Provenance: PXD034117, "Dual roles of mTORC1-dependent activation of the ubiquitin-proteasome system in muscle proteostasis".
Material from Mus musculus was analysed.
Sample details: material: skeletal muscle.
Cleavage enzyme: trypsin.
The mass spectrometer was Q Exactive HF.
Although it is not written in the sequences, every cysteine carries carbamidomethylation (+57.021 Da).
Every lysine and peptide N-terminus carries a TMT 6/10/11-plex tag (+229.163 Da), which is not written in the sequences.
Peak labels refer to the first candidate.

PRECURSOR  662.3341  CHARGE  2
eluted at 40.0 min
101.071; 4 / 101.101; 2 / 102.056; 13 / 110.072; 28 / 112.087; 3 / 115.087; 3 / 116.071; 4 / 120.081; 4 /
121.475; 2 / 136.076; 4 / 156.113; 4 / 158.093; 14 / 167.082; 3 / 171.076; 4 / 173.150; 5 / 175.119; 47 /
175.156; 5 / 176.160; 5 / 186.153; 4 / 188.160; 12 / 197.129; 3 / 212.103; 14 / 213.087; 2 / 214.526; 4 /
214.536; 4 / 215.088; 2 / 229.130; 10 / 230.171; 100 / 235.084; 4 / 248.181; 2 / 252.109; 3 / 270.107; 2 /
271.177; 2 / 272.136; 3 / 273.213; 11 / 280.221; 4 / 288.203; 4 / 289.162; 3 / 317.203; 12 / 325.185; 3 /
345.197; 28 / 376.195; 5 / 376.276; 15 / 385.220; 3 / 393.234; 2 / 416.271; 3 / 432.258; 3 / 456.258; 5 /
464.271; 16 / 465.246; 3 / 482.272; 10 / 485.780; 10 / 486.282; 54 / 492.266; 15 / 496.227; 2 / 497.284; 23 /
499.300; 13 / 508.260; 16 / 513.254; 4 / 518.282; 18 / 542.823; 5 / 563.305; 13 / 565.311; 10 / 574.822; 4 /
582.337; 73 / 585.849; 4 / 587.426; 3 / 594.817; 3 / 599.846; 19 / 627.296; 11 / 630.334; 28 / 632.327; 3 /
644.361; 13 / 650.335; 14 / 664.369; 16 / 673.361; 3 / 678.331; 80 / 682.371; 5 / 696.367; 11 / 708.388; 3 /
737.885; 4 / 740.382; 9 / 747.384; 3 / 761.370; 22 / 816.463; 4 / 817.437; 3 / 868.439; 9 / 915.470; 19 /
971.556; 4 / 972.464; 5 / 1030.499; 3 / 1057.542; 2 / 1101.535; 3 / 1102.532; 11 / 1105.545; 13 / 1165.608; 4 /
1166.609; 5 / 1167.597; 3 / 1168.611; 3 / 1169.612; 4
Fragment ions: y1 at 175.12 | y2 at 288.20 | y4 at 499.30 | b1 at 345.20 | b2 at 492.27 | b3 at 563.31 | b4 at 678.33 | y1-17 at 158.09 | y2-17 at 271.18 | y3-17 at 385.22 | y4-17 at 482.27 | y5-64 at 582.34 | y8-64 at 915.47 | b5-64 at 761.37 | b7-64 at 972.46 | a1 at 317.20 | a2 at 464.27 | a4 at 650.34 | p-64(2+) at 630.33 | internal-PNL at 325.19 | imm(R-17) at 112.09 | imm(F) at 120.08 | intact tag at 230.17
Plausible peptides:
1) DFADM[+15.9949]PNLR - high, 99%
Modifications: oxidation on M5 | Chemical formula: C54[13C]4H91N14[15N]O18S | Precursor mass error: +3.4 ppm | Matched intensity: 49% | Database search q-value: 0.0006 | Protein: Mimecan (Ogn, Q62000) | Observed mass: 1322.654 Da | Order taken from the database: P6-N7
Probable co-eluting peptide: KM[+15.9949]EGDLNEM[+15.9949]EIQLNHSNR (4+, m/z 662.84): y2 at 289.16 | y3 at 376.20 | y4 at 513.25 | y5 at 627.30 | y6 at 740.38 | y7 at 868.44